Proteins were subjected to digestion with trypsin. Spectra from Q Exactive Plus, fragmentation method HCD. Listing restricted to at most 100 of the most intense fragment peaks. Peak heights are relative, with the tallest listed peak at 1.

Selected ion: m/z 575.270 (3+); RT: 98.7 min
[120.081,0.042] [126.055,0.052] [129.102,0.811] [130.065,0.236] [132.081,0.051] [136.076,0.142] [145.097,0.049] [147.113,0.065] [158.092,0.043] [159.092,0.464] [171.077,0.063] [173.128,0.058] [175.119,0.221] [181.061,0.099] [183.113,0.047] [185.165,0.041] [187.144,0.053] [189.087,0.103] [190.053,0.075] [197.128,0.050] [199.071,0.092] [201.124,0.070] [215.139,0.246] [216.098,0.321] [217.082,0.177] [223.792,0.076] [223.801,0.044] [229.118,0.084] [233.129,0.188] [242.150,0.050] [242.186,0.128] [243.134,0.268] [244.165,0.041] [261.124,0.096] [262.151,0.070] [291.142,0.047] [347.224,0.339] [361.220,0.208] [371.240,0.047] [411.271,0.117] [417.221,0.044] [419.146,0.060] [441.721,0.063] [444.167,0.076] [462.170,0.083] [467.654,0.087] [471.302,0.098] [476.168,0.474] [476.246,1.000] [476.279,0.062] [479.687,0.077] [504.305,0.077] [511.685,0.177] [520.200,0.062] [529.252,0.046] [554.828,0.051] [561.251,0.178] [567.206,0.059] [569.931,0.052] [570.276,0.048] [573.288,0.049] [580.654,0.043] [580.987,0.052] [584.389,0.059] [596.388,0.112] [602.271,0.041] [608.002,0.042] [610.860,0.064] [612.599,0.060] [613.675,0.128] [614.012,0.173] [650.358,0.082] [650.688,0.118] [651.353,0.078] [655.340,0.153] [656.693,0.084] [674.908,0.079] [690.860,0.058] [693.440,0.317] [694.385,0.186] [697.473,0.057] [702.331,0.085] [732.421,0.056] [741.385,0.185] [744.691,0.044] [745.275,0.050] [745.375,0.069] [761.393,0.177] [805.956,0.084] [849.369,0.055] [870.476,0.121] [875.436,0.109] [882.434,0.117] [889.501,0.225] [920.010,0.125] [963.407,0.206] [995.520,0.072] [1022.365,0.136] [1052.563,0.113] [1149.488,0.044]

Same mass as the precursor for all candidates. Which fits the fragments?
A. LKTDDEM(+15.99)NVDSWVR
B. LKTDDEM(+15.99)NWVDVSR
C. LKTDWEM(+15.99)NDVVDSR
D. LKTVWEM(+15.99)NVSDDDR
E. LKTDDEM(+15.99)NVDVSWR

The answer is B, LKTDDEM(+15.99)NWVDVSR. The matched b and y ions number 8 for A, 12 for B, 5 for C, 3 for D and 8 for E.

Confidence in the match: high, 99%
Ions assigned:
| m/z | ion |
|---|---|
| 476.246 | y4 |
| 159.092 | imm(W) |
| 175.119 | y1 |
| 361.220 | y3 |
| 963.407 | b8 |
| 761.393 | y6 |
| 242.186 | b2 |
| 875.436 | y7 |
| 702.331 | b6 |
| 262.151 | y2 |
| 849.369 | b7 |
| 573.288 | b5 |
| 1149.488 | b9 |
| 158.092 | y1-NH3 |